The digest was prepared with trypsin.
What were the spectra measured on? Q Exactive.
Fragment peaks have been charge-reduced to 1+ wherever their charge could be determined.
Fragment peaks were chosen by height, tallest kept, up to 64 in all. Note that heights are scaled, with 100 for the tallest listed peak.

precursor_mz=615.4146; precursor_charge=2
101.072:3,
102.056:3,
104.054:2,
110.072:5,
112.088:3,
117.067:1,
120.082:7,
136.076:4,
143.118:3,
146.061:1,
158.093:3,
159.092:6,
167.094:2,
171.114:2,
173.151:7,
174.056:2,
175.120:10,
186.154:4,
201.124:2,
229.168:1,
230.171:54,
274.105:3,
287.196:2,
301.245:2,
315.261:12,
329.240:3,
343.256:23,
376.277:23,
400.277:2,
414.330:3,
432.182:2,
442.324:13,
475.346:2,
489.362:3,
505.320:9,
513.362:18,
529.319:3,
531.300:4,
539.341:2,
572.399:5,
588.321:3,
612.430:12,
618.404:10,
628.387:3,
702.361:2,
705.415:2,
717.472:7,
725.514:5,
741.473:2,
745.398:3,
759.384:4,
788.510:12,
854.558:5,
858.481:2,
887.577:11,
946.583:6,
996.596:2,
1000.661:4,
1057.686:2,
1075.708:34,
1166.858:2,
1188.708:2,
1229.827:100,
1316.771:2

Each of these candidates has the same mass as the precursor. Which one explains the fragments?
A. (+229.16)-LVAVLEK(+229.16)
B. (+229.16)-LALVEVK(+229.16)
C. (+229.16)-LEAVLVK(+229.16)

A: (+229.16)-LVAVLEK(+229.16).

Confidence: 99%
Peak identities: 376.28 = y1, 505.32 = y2, 618.40 = y3, 717.47 = y4, 788.51 = y5, 887.58 = y6, 343.26 = b1, 442.32 = b2, 513.36 = b3, 612.43 = b4, 725.51 = b5, 854.56 = b6, 315.26 = a1, 414.33 = a2, 1229.83 = precursor, 102.06 = E immonium, 230.17 = cleaved tag